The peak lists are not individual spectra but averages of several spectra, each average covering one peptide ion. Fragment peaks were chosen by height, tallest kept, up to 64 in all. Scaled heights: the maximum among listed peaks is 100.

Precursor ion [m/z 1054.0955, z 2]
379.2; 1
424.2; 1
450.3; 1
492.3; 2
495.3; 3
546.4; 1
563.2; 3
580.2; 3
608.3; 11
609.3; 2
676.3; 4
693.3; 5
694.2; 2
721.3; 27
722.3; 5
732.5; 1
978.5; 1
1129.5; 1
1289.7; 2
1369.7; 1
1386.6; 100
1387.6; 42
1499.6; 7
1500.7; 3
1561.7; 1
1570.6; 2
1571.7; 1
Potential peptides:
1. IFYLALPPDVFVSVATNLK (confidence 0.90)
Elemental formula: C103H159N21O26
Monoisotopic mass: 2106.1765 Da
Explained intensity: 90%
Bond coverage: 6 of 18
Residues the ladder does not order: I1-Y3, P7-V10, F11-V14, A15-K19
Peak annotations: 424.2 [b3]; 580.2 [a5]; 608.3 [b5]; 609.3 [b5 13C]; 693.3 [a6]; 721.3 [b6]; 722.3 [b6 13C]; 1129.5 [b10]; 1386.6 [y13]; 1387.6 [y13 13C]; 1499.6 [y14]; 1500.7 [y14 13C]; 1561.7 [b14]; 1570.6 [y15]; 1571.7 [y15 13C]

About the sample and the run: The specimen is from Schizosaccharomyces pombe. Fragmentation method: CID. Fragments were measured at unit resolution, so match them within 0.5 m/z.